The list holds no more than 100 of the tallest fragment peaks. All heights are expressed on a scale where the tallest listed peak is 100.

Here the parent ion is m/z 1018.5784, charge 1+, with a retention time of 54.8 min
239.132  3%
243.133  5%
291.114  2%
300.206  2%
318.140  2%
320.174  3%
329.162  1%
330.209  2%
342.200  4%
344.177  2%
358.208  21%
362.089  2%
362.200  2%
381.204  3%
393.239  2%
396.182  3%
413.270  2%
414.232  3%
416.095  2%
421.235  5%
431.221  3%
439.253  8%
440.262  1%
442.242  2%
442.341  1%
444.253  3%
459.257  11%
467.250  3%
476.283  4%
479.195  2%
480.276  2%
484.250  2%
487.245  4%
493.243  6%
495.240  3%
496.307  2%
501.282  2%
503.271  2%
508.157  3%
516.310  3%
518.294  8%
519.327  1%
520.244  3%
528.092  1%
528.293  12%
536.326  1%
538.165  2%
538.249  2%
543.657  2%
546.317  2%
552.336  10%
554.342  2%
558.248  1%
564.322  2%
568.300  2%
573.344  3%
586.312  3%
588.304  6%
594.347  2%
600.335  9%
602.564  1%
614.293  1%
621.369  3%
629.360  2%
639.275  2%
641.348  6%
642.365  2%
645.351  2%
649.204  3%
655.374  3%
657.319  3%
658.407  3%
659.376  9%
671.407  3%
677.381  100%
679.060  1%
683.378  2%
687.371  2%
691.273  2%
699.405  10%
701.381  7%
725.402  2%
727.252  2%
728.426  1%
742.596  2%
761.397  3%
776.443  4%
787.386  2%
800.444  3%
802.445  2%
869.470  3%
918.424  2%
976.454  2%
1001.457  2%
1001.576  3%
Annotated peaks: 320.174: y3 +TSL, 467.250: y4 +F, 677.381: y6 +PL, 776.443: y7 +V, 243.133: b2 +EI, 342.200: b3 +V, 439.253: b4 +P, 552.336: b5 +L, 699.405: b6 +F, 800.444: b7 +T, 659.376: y6-H2O, 421.235: b4-H2O, 869.470: b8-H2O, 671.407: a6, 358.208: int PLF, 362.200: int LFT, 459.257: int PLFT, 440.262: b4 M+1
Putative peptide: EIVPLFTSL 0.99
Calculated monoisotopic mass: 1017.5746 Da
Error: -3.5 ppm
Source protein: Serine/threonine-protein phosphatase 2A 65 kDa regulatory subunit A beta isoform (PPP2R1B, P30154)
Protein's organism: Homo sapiens
Neutral mass: 1017.571 Da
Stretches of unproven order: E1-I2, S8-L9

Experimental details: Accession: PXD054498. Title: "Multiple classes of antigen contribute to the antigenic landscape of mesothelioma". This one is from Homo sapiens. The sample: material: pleural effusion cells; clinical group: epithelioid malignant pleural mesothelioma; extract: HLA class I peptides (W6/32 immunoprecipitation). These peptides were analyzed without prior protease digestion. Acquisition was done on Bruker Daltonics timsTOF series.